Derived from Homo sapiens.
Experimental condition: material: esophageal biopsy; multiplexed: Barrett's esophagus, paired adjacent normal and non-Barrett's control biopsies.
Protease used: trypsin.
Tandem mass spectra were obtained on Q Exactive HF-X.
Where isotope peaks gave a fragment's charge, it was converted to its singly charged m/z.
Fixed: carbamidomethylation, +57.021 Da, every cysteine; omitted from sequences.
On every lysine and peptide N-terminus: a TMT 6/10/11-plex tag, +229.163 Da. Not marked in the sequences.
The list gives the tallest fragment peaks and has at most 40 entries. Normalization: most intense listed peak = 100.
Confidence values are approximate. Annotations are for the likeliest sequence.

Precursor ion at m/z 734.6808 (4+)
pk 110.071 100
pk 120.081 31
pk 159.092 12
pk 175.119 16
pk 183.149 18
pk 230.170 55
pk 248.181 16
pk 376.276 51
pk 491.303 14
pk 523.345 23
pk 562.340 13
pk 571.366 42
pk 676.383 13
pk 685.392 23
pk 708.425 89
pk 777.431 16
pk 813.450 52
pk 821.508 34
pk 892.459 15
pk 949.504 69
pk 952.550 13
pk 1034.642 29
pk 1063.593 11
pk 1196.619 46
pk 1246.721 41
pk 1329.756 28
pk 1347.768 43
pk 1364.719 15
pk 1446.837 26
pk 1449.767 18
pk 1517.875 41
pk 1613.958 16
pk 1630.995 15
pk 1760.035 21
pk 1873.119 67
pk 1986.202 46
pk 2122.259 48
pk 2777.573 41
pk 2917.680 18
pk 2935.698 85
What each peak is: 110.07 is imm H, 175.12 is y1, 230.17 is intact tag, 685.39 is b4, 708.43 is y13^3+, 813.45 is b5, 1063.59 is b7, 1613.96 is y9-NH3, 1631.00 is y9, 1760.04 is y10, 1873.12 is y11, 1986.20 is y12, 2935.70 is precursor
Best hit: NMPLQHLLEQIKELEKER
Confidence in the match: 90%
Lower-ranked matches: none
Mods: only the fixed ones | Chemical formula: C122[13C]12H226N31[15N]3O36S | Calculated mass: 2934.6933 Da | Precursor mass error: +0.3 ppm | Bond coverage: 7 of 17 | Source protein: Desmoplakin (DSP, P15924) | Location: 408-425 | Protein's organism: Homo sapiens | Neutral mass: 2934.694 Da